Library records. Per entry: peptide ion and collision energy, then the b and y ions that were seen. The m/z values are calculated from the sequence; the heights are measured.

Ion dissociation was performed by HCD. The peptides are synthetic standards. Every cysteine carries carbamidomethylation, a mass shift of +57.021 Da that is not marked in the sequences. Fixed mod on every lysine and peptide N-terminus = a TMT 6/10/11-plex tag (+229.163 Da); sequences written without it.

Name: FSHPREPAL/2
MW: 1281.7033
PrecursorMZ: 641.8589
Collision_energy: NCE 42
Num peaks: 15
132.102 5 y1
203.139 15 y2
300.192 31 y3
377.239 31 b1
427.745 42 b5++
429.234 5 y4
464.271 59 b2
492.267 22 b6++
540.793 6 b7++
576.312 8 b8++
601.330 100 b3
682.388 51 y6
698.382 5 b4
819.447 13 y7
906.479 25 y8

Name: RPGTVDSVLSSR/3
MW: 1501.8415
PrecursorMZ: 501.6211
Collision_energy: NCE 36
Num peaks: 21
175.119 62 y1
193.639 7 b1++
262.151 6 y2
321.200 6 b4++
349.183 19 y3
370.734 5 b5++
428.248 100 b6++
462.267 47 y4
471.764 38 b7++
521.298 49 b8++
561.336 15 y5
577.840 25 b9++
621.356 18 b10++
648.367 68 y6
664.872 14 b11++
763.394 45 y7
855.489 5 b6
862.463 12 y8
942.521 7 b7
1041.589 5 b8
1117.585 7 y11

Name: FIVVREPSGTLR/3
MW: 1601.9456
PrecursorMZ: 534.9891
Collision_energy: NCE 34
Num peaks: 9
175.119 100 y1
315.682 25 y6++
422.784 50 b5++
487.305 50 b6++
490.323 50 b2
589.391 50 b3
630.357 75 y6
658.382 50 b10++
714.924 25 b11++

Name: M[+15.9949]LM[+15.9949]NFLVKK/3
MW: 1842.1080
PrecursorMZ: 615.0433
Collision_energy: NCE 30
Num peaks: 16
367.270 50 y2++
376.276 100 y1
377.206 56 b1
416.805 58 y3++
473.347 56 y4++
490.290 30 b2
546.881 54 y5++
603.902 54 y6++
677.420 28 y7++
733.534 72 y2
733.962 74 y8++
734.427 62 b8++
751.368 26 b4
832.602 74 y3
898.436 24 b5
945.686 28 y4

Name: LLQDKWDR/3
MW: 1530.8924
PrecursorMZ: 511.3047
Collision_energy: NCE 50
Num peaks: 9
175.119 100 y1
290.146 7 y2
343.254 58 b1
417.245 4 y4++
456.338 27 b2
476.225 8 y3
584.397 9 b3
699.424 23 b4
833.483 2 y4

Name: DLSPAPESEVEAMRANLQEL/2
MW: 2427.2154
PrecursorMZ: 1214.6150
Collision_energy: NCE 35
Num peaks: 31
345.197 94 b1
389.203 1 y3
458.281 63 b2
545.313 100 b3
642.366 8 b4
713.403 48 b5
843.468 6 y7
858.417 3 y15++
871.435 8 b14++
906.954 2 b15++
939.498 9 b7
963.975 8 b16++
974.509 5 y8
1020.517 3 b17++
1026.531 4 b8
1045.546 19 y9
1084.546 12 b18++
1149.068 16 b19++
1155.573 10 b9
1174.589 8 y10
1254.641 4 b10
1273.657 11 y11
1383.684 7 b11
1402.699 4 y12
1454.721 3 b12
1489.732 11 y13
1618.774 2 y14
1715.827 23 y15
1786.864 3 y16
1883.917 26 y17
1970.949 6 y18

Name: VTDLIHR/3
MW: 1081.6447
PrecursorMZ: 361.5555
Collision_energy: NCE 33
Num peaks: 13
156.593 9 y2++
175.119 33 y1
213.135 6 y3++
269.677 2 y4++
312.178 58 y2
329.239 14 b1
425.262 34 y3
430.286 11 b2
538.346 5 y4
545.313 100 b3
653.373 2 y5
658.397 16 b4
754.421 1 y6

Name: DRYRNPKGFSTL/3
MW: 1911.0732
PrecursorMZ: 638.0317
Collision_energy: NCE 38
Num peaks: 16
132.102 15 y1
233.150 22 y2
251.153 11 b2++
345.197 100 b1
410.735 33 b4++
467.756 37 b5++
501.298 15 b2
624.867 15 y9++
664.362 11 b3
706.398 59 y10++
784.449 67 y11++
796.957 7 b9++
820.463 7 b4
934.506 7 b5
978.582 37 y7
1092.625 15 y8

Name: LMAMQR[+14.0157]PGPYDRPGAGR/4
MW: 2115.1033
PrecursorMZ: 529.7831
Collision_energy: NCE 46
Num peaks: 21
175.119 60 y1
229.130 14 y5++
232.140 6 y2
303.178 8 y3
307.180 34 y6++
343.254 47 b1
360.199 32 y4
457.252 100 y5
474.295 50 b2
487.777 4 b6++
494.752 12 y9++
523.262 26 y10++
536.304 6 b7++
545.332 100 b3
564.815 37 b8++
571.789 46 y11++
591.959 6 y16+++
613.353 9 y6
676.372 41 b4
752.386 14 b11++
804.431 16 b5

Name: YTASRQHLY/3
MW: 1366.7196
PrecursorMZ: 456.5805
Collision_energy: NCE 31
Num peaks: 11
182.081 7 y1
295.165 4 y2
393.234 2 b1
404.729 8 b5++
468.759 17 b6++
494.281 3 b2
537.288 100 b7++
565.318 2 b3
593.830 7 b8++
652.350 1 b4
936.510 2 b6

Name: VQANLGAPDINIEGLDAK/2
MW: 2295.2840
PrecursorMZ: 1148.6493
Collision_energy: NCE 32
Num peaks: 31
329.239 31 b1
376.276 26 y1
447.313 100 y2
457.297 31 b2
528.334 22 b3
562.340 22 y3
642.377 39 b4
675.424 6 y4
707.393 2 y11++
732.445 35 y5
755.461 40 b5
812.483 34 b6
861.488 17 y6
883.520 82 b7
974.572 9 y7
984.534 3 y17++
1088.615 13 y8
1095.600 24 b9
1201.699 19 y9
1208.684 7 b10
1316.726 3 y10
1322.727 6 b11
1413.779 35 y11
1435.811 4 b12
1484.816 4 y12
1541.837 12 y13
1564.853 4 b13
1621.875 1 b14
1654.921 2 y14
1768.964 2 y15
1849.986 4 b16

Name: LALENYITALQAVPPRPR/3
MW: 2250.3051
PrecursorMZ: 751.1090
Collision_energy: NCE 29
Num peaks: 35
175.119 19 y1
272.172 10 y2
311.693 57 y5++
343.254 33 b1
361.227 10 y6++
414.291 14 b2
460.775 10 y8++
517.317 10 y9++
525.326 10 y4
527.375 10 b3
552.835 10 y10++
603.359 10 y11++
622.378 100 y5
656.418 19 b4
721.447 24 y6
741.433 10 y13++
770.461 57 b5
792.484 29 y7
798.454 14 y14++
919.518 14 y16++
920.542 38 y8
933.524 62 b6
955.036 43 y17++
990.578 19 b16++
1033.626 14 y9
1039.104 14 b17++
1046.608 38 b7
1104.664 10 y10
1147.656 14 b8
1205.711 10 y11
1218.693 19 b9
1331.777 14 b10
1459.836 5 b11
1530.873 5 b12
1629.941 10 b13

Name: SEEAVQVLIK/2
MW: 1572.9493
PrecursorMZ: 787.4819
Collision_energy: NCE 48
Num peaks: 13
317.202 30 b1
376.276 57 y1
446.245 50 b2
489.360 25 y2
575.287 99 b3
602.444 15 y3
646.325 100 b4
701.512 5 y4
745.393 50 b5
829.571 2 y5
873.452 48 b6
972.520 9 b7
1085.604 2 b8

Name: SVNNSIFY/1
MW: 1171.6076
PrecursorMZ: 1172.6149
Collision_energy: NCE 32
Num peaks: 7
317.202 25 b1
416.271 22 b2
530.314 25 b3
644.357 39 b4
731.389 100 b5
844.473 59 b6
991.541 35 b7